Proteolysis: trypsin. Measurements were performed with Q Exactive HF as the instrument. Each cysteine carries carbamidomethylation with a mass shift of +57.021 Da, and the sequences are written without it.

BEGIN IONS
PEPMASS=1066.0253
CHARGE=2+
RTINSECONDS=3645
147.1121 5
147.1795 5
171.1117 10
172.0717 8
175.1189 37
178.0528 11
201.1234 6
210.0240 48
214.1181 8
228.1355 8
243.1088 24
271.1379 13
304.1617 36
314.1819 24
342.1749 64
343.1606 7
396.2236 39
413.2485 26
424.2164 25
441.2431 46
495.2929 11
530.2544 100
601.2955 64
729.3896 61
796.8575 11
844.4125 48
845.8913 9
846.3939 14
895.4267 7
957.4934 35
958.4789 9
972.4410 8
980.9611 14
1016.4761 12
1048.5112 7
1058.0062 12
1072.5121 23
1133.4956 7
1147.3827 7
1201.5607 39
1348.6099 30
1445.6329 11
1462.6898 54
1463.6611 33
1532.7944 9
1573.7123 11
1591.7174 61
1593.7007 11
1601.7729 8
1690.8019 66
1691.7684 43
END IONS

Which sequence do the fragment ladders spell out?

Precursor record: m/z 1066.0253 | charge 2+ | neutral mass 2130.036 Da.

y series | from C-terminus | start H2O + H+ (19.018):
y1 175.1189: +156.1011 = R
y2 304.1617: +129.0428 = E
y4 530.2544: +226.0927 = maybe E + P; order not shown
y5 601.2955: +71.0411 = A
y6 729.3896: +128.0941 = K
y7 844.4125: +115.0229 = D
y8 957.4934: +113.0809 = L/I
y9 1072.5121: +115.0187 = D
y10 1201.5607: +129.0486 = E
y12 1462.6898: +261.1291 = maybe F + N; order not shown
y13 1591.7174: +129.0276 = E
y14 1690.8019: +99.0845 = V
From the last y ion up to MH+: 440.24 = a gap (residues unknown)

b series, read from the N-terminus, beginning at a proton (1.007):
b2 171.1117: +170.1044 = maybe A + V, or G + L/I; order not shown
b3 228.1355: +57.0238 = G
b4 342.1749: +114.0394 = N
b5 441.2431: +99.0682 = V
b(n) 1601.7729: +1160.5298 = a gap (residues unknown)

Reading, N- to C-terminus: [170.1044 Da]GNVVE[261.1291 Da]EDLDKA[226.0927 Da]ER (unresolved stretches are given as masses). L stands for leucine or isoleucine, which have the same mass.

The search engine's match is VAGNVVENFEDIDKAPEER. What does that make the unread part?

VA weighs 170.106, for the gap of 170.1044.
NF weighs 261.111, for the gap of 261.1291.
PE weighs 226.095, for the gap of 226.0927.
Total: 2130.023 Da calculated, 2130.036 Da from the precursor.

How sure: high, 90%
Ion assignments: 171.1117 = b2, 172.0717 = internal GN, 175.1189 = y1, 214.1181 = internal NV, 228.1355 = b3, 243.1088 = internal AGN, 271.1379 = internal GNV, 304.1617 = y2, 314.1819 = a4, 342.1749 = b4, 343.1606 = internal VEN, 413.2485 = a5, 424.2164 = b5-NH3, 441.2431 = b5, 530.2544 = y4, 601.2955 = y5, 729.3896 = y6, 844.4125 = y7, 845.8913 = y14++, 846.3939 = y14++ 13C, 895.4267 = y15++, 957.4934 = y8, 972.4410 = y17-NH3++, 980.9611 = y17++, 1016.4761 = y18++, 1072.5121 = y9, 1201.5607 = y10, 1445.6329 = y12-NH3, 1462.6898 = y12, 1573.7123 = y13-H2O, 1591.7174 = y13, 1601.7729 = b15, 1690.8019 = y14